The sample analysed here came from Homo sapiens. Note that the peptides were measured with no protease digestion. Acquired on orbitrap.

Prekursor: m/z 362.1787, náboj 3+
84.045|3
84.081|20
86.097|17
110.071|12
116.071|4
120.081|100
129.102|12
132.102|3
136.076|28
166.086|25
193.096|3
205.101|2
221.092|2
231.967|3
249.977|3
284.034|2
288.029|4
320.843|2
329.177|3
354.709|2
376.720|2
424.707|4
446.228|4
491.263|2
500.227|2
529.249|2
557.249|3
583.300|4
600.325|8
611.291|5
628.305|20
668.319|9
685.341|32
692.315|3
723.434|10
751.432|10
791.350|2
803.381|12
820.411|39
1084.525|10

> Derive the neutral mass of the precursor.
Result 1083.514 Da; calc: (m/z − 1.00728) × 3.

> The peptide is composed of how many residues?
It contains 9 residues.

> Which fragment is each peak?
166.09 is y1 +F, 491.26 is b4, 685.34 is b6 +HG, 424.71 is b7²⁺ +Y, 611.29 is b5-NH3, 668.32 is b6-NH3, 1084.53 is precursor, 193.10 is internal GY-CO, 221.09 is internal GY, 500.23 is internal YQAH, 84.05 is imm(Q-NH3), 84.08 is imm(K-NH3), 110.07 is imm(H), 120.08 is imm(F), 136.08 is imm(Y)

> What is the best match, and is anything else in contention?
KYQAHGYAF - high

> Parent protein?
Prenylcysteine oxidase 1-like (PCYOX1L, Q8NBM8), residues 160 to 168.

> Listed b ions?
b4, b6 and b7.

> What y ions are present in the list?
y1.